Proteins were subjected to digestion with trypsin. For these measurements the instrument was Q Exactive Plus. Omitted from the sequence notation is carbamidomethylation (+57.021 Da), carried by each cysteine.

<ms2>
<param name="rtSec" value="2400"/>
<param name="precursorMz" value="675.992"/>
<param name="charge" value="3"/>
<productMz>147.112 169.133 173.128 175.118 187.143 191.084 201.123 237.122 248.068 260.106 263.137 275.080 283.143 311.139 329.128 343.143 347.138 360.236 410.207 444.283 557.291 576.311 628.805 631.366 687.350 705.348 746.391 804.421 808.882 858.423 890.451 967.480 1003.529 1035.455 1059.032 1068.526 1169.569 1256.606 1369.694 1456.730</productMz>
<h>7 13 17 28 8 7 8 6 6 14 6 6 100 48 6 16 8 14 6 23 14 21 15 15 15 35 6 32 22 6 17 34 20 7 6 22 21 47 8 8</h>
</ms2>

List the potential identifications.
FYVCSISTTYVESEGKR - 99%

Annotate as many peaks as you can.
internal-SI-CO (173.128), y1 (175.118), internal-SI (201.123), internal-CS (248.068), internal-VC (260.106), internal-YV (263.137), a2 (283.143), b2 (311.139), internal-VCS-H2O (329.128), internal-VCS (347.138), y3 (360.236), b3 (410.207), y5 (576.311), y11^2 (628.805), y6-H2O (687.350), y6 (705.348), y7 (804.421), y14^2 (808.882), y15^2 (858.423), y8 (967.480), y9 (1068.526), y10 (1169.569), y11 (1256.606), y12 (1369.694), y13 (1456.730)